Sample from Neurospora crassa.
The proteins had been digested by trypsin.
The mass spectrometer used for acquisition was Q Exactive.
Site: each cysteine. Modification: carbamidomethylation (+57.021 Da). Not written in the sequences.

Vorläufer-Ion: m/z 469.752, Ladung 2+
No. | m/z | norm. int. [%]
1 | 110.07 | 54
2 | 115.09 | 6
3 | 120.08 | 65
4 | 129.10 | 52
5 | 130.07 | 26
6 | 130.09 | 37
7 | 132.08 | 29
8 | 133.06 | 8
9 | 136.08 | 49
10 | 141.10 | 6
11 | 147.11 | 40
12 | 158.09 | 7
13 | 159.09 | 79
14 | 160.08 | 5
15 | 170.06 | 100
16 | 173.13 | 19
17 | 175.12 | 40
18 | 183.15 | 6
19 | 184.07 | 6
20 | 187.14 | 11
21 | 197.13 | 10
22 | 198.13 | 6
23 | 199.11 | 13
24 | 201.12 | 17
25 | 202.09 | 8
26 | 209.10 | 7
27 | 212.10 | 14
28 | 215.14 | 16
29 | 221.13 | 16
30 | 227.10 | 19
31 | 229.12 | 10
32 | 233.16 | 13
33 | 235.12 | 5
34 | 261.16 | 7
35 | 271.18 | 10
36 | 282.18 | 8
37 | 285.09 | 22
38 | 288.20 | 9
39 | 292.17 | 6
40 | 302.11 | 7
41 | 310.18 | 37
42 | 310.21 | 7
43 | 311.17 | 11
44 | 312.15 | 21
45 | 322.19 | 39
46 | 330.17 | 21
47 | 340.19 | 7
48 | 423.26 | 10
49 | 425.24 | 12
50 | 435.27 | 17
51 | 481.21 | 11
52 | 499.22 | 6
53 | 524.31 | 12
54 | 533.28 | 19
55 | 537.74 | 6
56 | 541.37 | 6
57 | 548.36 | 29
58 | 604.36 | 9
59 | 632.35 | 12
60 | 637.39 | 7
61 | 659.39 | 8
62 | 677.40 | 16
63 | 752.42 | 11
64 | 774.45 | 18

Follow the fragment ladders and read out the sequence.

A neutral mass of 937.489 Da follows from the precursor at m/z 469.752 with charge 2+.

y series read C-terminus first; origin at water plus a proton (19.018):
y1 147.11: +128.09 = K
y2 310.18: +163.07 = Y
y3 423.26: +113.08 = L/I
y4 524.31: +101.05 = T
y5 637.39: +113.08 = L/I
y6 752.42: +115.03 = D
Between the last y ion and the whole peptide (MH+): 186.08 = W

WDITLYK, calculated mass 937.491 Da, is the peptide that was matched. The steps do not tell L from I, so the letters chosen there are not shown by the ladders.

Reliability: 99%
Peak assignments:
- y1-H2O, 129.10
- y1-NH3, 130.09
- immonium Y, 136.08
- y1, 147.11
- immonium W, 159.09
- y2-H2O, 292.17
- b2, 302.11
- y2, 310.18
- DIT-H2O internal, 312.15
- DIT internal, 330.17
- y3, 423.26
- y4, 524.31
- y5, 637.39
- y6, 752.42